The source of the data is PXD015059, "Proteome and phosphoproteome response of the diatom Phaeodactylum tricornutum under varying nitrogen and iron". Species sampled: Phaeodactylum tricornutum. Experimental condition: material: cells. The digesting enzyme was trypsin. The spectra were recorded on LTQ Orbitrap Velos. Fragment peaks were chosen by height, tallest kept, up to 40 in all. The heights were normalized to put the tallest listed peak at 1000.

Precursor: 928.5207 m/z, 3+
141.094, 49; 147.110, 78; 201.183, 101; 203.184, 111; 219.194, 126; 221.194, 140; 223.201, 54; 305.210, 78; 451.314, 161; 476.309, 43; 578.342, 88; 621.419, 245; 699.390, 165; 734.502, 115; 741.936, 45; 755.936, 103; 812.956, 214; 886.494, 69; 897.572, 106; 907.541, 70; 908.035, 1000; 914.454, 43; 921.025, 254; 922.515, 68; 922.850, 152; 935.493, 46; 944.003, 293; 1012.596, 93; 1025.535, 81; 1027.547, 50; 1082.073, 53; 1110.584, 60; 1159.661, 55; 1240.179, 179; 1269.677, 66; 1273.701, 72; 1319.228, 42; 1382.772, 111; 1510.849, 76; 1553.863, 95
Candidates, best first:
1) (+304.21)-STK(+304.21)TEAGNLNFDYLGLK(+304.21) (0.99)
Molecular formula: C104[13C]21H203N30[15N]3O37
Calculated mass: 2782.5633 Da
Bonds covered: 10 of 16
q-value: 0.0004
Protein match: Chlorophyll a-b binding protein, chloroplastic (PTTT1_LOCUS40179, A0A8J9X6J9)
Position in protein: 59-75
Species: Phaeodactylum tricornutum
Neutral mass: 2782.540 Da
Stretches of unproven order: S1-E5, A6-N8
Peak identities: 451.314 [y1] | 621.419 [y3] | 734.502 [y4] | 897.572 [y5] | 1012.596 [y6] | 1159.661 [y7] | 1273.701 [y8] | 578.342 [b5++] | 699.390 [b8++] | 1510.849 [b9] | 755.936 [b9++] | 812.956 [b10++] | 886.494 [b11++] | 944.003 [b12++] | 1025.535 [b13++] | 1082.073 [b14++] | 1110.584 [b15++] | 935.493 [b12-NH3++] | 922.515 [p-H2O+++] | 922.850 [p-NH3+++] | 305.210 [tag ion]